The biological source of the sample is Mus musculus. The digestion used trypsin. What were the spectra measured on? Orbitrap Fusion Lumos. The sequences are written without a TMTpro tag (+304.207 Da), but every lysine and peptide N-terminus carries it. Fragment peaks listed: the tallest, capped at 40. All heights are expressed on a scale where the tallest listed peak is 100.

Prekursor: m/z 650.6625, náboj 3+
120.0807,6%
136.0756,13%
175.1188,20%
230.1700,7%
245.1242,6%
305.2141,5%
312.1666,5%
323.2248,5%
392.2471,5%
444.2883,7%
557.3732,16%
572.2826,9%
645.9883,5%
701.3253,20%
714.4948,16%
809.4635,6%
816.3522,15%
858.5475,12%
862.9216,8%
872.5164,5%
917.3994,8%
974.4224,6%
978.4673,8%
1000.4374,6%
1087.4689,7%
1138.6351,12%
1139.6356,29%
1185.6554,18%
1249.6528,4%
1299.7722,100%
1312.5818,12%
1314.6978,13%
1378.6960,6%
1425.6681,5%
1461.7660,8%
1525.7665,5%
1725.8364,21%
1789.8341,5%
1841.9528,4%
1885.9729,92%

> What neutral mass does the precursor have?
1948.966 Da, the result of (m/z minus 1.00728) times 3.

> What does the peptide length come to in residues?
13 residues in total.

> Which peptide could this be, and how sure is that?
RIPQSM[+15.9949]TDEFYSR 99%

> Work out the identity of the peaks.
120.0807 imm. F, 136.0756 imm. Y, 175.1188 y1, 245.1242 y2-NH3, 305.2141 tag ion, 557.3732 b2-NH3, 572.2826 y4, 701.3253 y5, 816.3522 y6, 917.3994 y7, 1000.4374 y8-CH4SO, 1087.4689 y9-CH4SO, 1185.6554 b8-CH4SO, 1249.6528 b8, 1312.5818 y11-CH4SO, 1314.6978 b9-CH4SO, 1378.6960 b9, 1425.6681 y12-CH4SO, 1461.7660 b10-CH4SO, 1525.7665 b10

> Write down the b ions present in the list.
b8, b9 and b10.